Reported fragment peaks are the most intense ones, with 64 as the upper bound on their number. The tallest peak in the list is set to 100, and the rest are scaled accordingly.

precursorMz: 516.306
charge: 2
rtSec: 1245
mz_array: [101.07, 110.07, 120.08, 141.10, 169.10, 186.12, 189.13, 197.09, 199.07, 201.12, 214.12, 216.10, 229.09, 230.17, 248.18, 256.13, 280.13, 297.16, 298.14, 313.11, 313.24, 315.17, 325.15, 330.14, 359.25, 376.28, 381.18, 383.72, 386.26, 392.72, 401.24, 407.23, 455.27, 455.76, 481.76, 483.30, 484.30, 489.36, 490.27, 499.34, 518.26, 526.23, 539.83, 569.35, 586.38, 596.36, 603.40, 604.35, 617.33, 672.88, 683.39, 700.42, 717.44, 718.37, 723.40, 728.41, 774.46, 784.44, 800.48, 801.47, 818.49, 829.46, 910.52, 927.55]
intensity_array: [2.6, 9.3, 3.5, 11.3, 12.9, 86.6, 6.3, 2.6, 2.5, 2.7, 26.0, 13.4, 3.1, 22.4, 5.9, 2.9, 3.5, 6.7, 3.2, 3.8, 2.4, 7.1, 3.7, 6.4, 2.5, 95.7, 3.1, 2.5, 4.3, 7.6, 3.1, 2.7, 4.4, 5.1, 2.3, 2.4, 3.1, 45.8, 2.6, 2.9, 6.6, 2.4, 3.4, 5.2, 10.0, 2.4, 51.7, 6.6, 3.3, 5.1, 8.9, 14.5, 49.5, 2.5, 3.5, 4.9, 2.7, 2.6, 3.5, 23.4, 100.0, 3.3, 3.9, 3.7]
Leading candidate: NVTNNLK[+229.1629]
Assignment confidence: very strong, 99%
Theoretical neutral mass: 1030.5974 Da
Matched intensity: 76%
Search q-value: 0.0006
Precursor neutral mass: 1030.597 Da
Order not shown by the fragments: N1-V2
Fragment ions: {"186.12": "a2", "197.09": "b2-NH3", "201.12": "internal VT", "214.12": "b2", "216.10": "internal TN", "229.09": "internal NN", "230.17": "whole tag", "297.16": "b3-H2O", "298.14": "b3-NH3", "315.17": "b3", "330.14": "internal TNN", "359.25": "y1-NH3", "376.28": "y1", "401.24": "y5-NH3(2+)", "489.36": "y2", "526.23": "b5-NH3", "586.38": "y3-NH3", "603.40": "y3", "700.42": "y4-NH3", "717.44": "y4", "800.48": "y5-H2O", "801.47": "y5-NH3", "818.49": "y5"}

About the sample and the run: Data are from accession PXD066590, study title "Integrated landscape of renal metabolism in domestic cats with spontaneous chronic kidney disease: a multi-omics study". This sample is of Felis catus origin. Sample conditions: material: kidney medulla. Digested with trypsin. Note that the instrument was Orbitrap Fusion Lumos.